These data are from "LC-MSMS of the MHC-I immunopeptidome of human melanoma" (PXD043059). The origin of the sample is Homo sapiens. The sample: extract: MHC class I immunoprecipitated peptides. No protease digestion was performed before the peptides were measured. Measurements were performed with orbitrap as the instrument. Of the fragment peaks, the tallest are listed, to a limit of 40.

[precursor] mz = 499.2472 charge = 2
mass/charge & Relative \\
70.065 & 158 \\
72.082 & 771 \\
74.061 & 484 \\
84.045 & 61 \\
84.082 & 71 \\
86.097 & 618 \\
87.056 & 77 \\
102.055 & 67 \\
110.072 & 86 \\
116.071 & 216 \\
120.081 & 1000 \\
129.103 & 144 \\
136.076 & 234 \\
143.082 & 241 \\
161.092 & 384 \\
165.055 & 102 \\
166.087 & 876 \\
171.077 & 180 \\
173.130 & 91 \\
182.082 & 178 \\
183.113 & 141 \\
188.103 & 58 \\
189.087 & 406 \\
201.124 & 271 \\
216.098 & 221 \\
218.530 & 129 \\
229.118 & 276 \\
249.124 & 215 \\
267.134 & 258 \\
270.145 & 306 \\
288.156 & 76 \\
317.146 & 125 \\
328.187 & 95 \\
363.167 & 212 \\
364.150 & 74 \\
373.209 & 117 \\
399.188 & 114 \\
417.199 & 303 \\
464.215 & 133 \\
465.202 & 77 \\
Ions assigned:
166.087	y1
267.134	y2
189.087	b2
288.156	b3
417.199	b4
249.124	y2-H2O
363.167	y3-H2O
364.150	y3-NH3
464.215	y4-H2O
465.202	y4-NH3
171.077	b2-H2O
270.145	b3-H2O
399.188	b4-H2O
161.092	a2
173.130	TV-CO internal
183.113	TV-H2O internal
188.103	TN-CO internal
201.124	TV internal
216.098	TN internal
229.118	VE internal
317.146	TNT internal
328.187	VEV internal
72.082	immonium V
74.061	immonium T
84.045	immonium E-H2O
87.056	immonium N
102.055	immonium E
120.081	immonium F
First choice: STVEVTNTF
Conf.: 99%
Mods: none
Molecular formula: C43H68N10O17
Monoisotopic mass: 996.4764 Da
Precursor mass error: +3.5 ppm
Share of listed intensity explained: 76%
Bond coverage: 5 of 8
From protein: PHD finger protein 20 (PHF20, Q9BVI0)
Protein positions: 424-432
Organism: Homo sapiens
Precursor neutral mass: 996.480 Da